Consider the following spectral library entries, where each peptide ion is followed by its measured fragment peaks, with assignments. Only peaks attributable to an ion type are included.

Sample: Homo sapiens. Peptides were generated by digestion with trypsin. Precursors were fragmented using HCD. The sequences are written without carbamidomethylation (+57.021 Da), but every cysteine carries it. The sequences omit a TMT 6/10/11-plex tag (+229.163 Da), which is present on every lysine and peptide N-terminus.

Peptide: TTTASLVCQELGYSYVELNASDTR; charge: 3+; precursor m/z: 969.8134
peak 133.043 31 <imm C(cam)>
peak 136.076 85 <imm Y>
peak 175.119 50 <y1>
peak 229.120 12 <internal-VE>
peak 230.170 65 <whole tag>
peak 276.166 69 <y2>
peak 289.097 46 <internal-CQ>
peak 418.139 24 <internal-CQE>
peak 549.266 17 <y5>
peak 604.351 29 <b4>
peak 663.303 16 <y6>
peak 673.375 23 <b5-H2O>
peak 691.382 75 <b5>
peak 776.389 20 <y7>
peak 804.466 77 <b6>
peak 903.537 100 <b7>
peak 905.433 24 <y8>
peak 1004.496 20 <y9>
peak 1063.565 16 <b8>
peak 1167.563 21 <y10>
peak 1254.595 32 <y11>
peak 1320.666 24 <b10>
peak 1474.675 42 <y13>
Assignment confidence: secure

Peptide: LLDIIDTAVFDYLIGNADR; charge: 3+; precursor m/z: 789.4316
peak 120.081 20 <imm F>
peak 136.076 26 <imm Y>
peak 175.119 39 <y1>
peak 201.123 4 <internal-LD-CO>
peak 229.119 9 <internal-LD>
peak 230.170 68 <whole tag>
peak 235.108 4 <internal-FD-CO>
peak 263.103 7 <internal-FD>
peak 273.119 5 <y2-NH3>
peak 279.096 5 <internal-DY>
peak 315.260 5 <a1>
peak 343.255 8 <b1>
peak 361.183 5 <y3>
peak 362.172 4 <internal-VFD>
peak 426.166 8 <internal-FDY>
peak 456.338 4 <b2>
peak 475.228 7 <y4>
peak 515.220 5 <y5-NH3>
peak 532.248 44 <y5>
peak 571.366 61 <b3>
peak 628.306 4 <y6-NH3>
peak 645.332 39 <y6>
peak 656.455 5 <a4>
peak 684.449 100 <b4>
peak 758.415 25 <y7>
peak 797.533 32 <b5>
peak 912.562 40 <b6>
peak 921.479 32 <y8>
peak 995.598 19 <b7-H2O>
peak 1013.609 9 <b7>
peak 1036.507 20 <y9>
peak 1066.636 9 <b8-H2O>
peak 1084.649 23 <b8>
peak 1183.578 31 <y10>
peak 1183.721 5 <b9>
peak 1282.646 10 <y11>
peak 1445.804 7 <b11>
Assignment confidence: secure

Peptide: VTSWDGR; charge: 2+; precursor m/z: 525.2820
peak 112.087 16 <imm R-NH3>
peak 158.092 29 <y1-NH3>
peak 159.092 17 <imm W>
peak 175.119 46 <y1>
peak 215.114 13 <y2-NH3>
peak 230.170 68 <whole tag>
peak 232.140 100 <y2>
peak 301.244 18 <a1>
peak 329.239 21 <b1>
peak 330.140 5 <y3-NH3>
peak 430.287 10 <b2>
peak 499.307 5 <b3-H2O>
peak 516.276 4 <precursor-H2O 2+>
peak 517.319 17 <b3>
peak 675.403 7 <a4>
peak 703.397 7 <b4>
peak 721.325 10 <y6>
peak 818.426 34 <b5>
Assignment confidence: secure

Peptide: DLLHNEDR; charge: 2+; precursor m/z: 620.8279
peak 110.071 62 <imm H>
peak 112.087 11 <imm R-NH3>
peak 158.092 13 <y1-NH3>
peak 175.119 100 <y1>
peak 230.170 64 <whole tag>
peak 244.093 9 <internal-NE>
peak 252.109 9 <internal-HN>
peak 290.146 23 <y2>
peak 345.197 32 <b1>
peak 354.715 9 <b4 2+>
peak 411.737 11 <b5 2+>
peak 430.287 12 <a2>
peak 458.282 33 <b2>
peak 533.773 10 <b7 2+>
peak 543.370 8 <a3>
peak 571.366 47 <b3>
peak 611.822 8 <precursor-H2O 2+>
peak 670.292 11 <y5>
peak 680.432 7 <a4>
peak 708.425 11 <b4>
peak 783.379 10 <y6>
peak 896.458 27 <y7>
Assignment confidence: secure

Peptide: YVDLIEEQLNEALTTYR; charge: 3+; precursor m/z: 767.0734
peak 136.076 19 <imm Y>
peak 175.119 28 <y1>
peak 230.170 42 <whole tag>
peak 393.234 12 <b1>
peak 492.302 10 <b2>
peak 540.277 20 <y4>
peak 607.330 100 <b3>
peak 653.362 17 <y5>
peak 720.414 100 <b4>
peak 724.398 25 <y6>
peak 833.498 50 <b5>
peak 853.439 16 <y7>
peak 962.539 32 <b6>
peak 967.483 34 <y8>
peak 1080.566 14 <y9>
peak 1091.576 13 <b7>
Assignment confidence: secure

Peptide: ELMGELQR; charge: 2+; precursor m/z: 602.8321
peak 112.087 10 <imm R-NH3>
peak 158.093 15 <y1-NH3>
peak 175.119 86 <y1>
peak 187.071 7 <internal-GE>
peak 230.170 57 <whole tag>
peak 242.150 7 <internal-LQ>
peak 286.151 16 <y2-NH3>
peak 303.178 7 <y2>
peak 318.112 6 <internal-MGE>
peak 331.218 18 <a1>
peak 359.212 36 <b1>
peak 399.236 7 <y3-NH3>
peak 416.262 22 <y3>
peak 431.196 5 <internal-LMGE>
peak 444.303 6 <a2>
peak 472.299 29 <b2>
peak 660.359 37 <b4>
peak 733.366 16 <y6>
peak 761.407 30 <a5>
peak 789.402 100 <b5>
peak 846.450 35 <y7>
peak 874.494 7 <a6>
peak 902.486 23 <b6>
Assignment confidence: secure